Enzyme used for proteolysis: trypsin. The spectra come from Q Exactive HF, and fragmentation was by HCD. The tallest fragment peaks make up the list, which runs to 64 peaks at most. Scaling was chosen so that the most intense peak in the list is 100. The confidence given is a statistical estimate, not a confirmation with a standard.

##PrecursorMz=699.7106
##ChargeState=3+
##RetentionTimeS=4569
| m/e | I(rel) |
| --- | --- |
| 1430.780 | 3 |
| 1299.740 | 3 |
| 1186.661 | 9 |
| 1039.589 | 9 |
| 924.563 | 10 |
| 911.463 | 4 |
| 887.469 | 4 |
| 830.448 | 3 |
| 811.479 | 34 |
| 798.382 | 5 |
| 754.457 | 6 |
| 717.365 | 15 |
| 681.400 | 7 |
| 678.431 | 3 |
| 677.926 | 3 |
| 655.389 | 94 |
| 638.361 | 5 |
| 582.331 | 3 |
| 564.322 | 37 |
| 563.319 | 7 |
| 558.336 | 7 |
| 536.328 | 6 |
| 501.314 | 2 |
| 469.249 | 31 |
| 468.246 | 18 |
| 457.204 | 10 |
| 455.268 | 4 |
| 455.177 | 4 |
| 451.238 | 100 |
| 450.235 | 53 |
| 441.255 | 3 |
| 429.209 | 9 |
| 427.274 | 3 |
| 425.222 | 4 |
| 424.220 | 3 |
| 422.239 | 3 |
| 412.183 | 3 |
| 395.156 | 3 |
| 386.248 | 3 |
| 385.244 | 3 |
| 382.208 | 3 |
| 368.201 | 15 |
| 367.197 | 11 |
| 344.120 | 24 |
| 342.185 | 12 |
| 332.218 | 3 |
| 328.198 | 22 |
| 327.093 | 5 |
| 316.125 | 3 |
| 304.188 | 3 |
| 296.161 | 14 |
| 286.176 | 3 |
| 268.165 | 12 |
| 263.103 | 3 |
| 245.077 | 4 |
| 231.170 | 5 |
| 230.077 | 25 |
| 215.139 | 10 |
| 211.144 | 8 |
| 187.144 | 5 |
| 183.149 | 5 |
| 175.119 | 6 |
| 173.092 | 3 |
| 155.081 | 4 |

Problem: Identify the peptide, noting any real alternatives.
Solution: DNNIPIMIFDLGVPGNIVR - secure, 99%

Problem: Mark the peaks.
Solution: 175.119 = y1+ | 230.077 = b2+ | 316.125 = a3+ | 327.093 = b3-NH3+ | 328.198 = y6++ | 342.185 = PIM internal | 344.120 = b3+ | 382.208 = PGNI internal | 429.209 = a4+ | 455.268 = IPIM internal | 457.204 = b4+ | 501.314 = y4+ | 558.336 = y5+ | 638.361 = y6-NH3+ | 655.389 = y6+ | 717.365 = PIMIFD internal | 754.457 = y7+ | 798.382 = b7+ | 811.479 = y8+ | 911.463 = b8+ | 924.563 = y9+ | 1039.589 = y10+ | 1186.661 = y11+ | 1299.740 = y12+ | 1430.780 = y13+

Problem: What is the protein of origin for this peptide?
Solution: Uridylate kinase (pyrH, P74457), residues 224 to 242.